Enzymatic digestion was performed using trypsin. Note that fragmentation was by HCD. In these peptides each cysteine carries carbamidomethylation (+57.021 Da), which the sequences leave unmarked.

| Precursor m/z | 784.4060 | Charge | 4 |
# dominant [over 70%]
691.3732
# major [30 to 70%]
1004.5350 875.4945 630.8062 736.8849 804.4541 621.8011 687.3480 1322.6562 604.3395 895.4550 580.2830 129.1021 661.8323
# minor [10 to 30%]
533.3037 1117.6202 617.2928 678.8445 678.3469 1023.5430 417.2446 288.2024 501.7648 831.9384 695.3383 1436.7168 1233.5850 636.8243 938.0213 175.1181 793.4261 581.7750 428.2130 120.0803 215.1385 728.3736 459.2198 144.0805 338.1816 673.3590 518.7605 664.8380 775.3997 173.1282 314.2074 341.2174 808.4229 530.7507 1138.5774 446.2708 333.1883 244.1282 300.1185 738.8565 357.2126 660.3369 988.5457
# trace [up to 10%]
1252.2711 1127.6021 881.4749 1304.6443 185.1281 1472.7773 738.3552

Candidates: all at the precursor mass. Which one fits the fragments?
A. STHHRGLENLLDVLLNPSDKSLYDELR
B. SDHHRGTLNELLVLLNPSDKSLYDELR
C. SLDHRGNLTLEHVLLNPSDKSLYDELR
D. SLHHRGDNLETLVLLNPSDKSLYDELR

Answer D: SLHHRGDNLETLVLLNPSDKSLYDELR. b and y ions matched in the spectrum: 18 for A, 20 for B, 18 for C and 24 for D.

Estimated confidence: good
Peak annotations:
175.1181  y1
288.2024  y2
417.2446  y3
695.3383  y5
808.4229  y6
895.4550  y7
1023.5430  y8
1138.5774  y9
1322.6562  y11
661.8323  y11(2+)
1436.7168  y12
775.3997  y13(2+)
831.9384  y14(2+)
881.4749  y15(2+)
938.0213  y16(2+)
988.5457  y17(2+)
338.1816  b3
459.2198  b8(2+)
580.2830  b10(2+)
630.8062  b11(2+)
687.3480  b12(2+)
1472.7773  b13
736.8849  b13(2+)
793.4261  b14(2+)
1304.6443  y11-H2O
621.8011  b11-H2O(2+)
678.3469  b12-H2O(2+)
678.8445  b12-NH3(2+)
728.3736  b13-NH3(2+)
173.1282  a2
215.1385  int. TL
244.1282  int. DK
300.1185  int. PSD
314.2074  int. TLV
341.2174  int. LLN
428.2130  int. PSDK